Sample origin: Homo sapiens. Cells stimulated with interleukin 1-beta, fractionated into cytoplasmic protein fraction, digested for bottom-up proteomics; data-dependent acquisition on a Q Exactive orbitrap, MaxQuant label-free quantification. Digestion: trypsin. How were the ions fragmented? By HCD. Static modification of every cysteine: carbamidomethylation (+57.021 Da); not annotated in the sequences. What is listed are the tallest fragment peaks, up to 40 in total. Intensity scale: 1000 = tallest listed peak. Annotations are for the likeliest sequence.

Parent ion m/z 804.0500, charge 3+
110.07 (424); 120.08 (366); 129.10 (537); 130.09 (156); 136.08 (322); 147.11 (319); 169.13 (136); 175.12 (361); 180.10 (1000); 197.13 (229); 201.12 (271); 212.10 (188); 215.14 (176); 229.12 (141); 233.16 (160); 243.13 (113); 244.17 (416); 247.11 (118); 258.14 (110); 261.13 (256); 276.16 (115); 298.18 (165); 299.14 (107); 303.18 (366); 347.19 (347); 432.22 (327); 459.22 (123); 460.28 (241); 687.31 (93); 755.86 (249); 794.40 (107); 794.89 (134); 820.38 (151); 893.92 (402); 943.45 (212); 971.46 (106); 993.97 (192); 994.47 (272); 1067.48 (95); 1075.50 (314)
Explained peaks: 175.12 -> y1 | 303.18 -> y2 | 432.22 -> y3 | 755.86 -> y12++ | 820.38 -> y13++ | 893.92 -> y14++ | 943.45 -> y15++ | 993.97 -> y16++ | 1075.50 -> y17++ | 261.13 -> b2 | 971.46 -> y8-NH3 | 197.13 -> b2-CH4SO | 201.12 -> internal-TV | 110.07 -> imm. H | 120.08 -> imm. F | 136.08 -> imm. Y | 994.47 -> y16++ iso1
Likeliest peptide: IM[Oxidation]YTVFEHTFHVREGDEQR [0.99]
Formula: C106H156N30O33S | Calculated monoisotopic mass: 2409.1172 Da | Precursor mass error: +4.6 ppm | Backbone bonds with an ion: 9 of 18 | Species: Homo sapiens | Precursor neutral mass: 2409.128 Da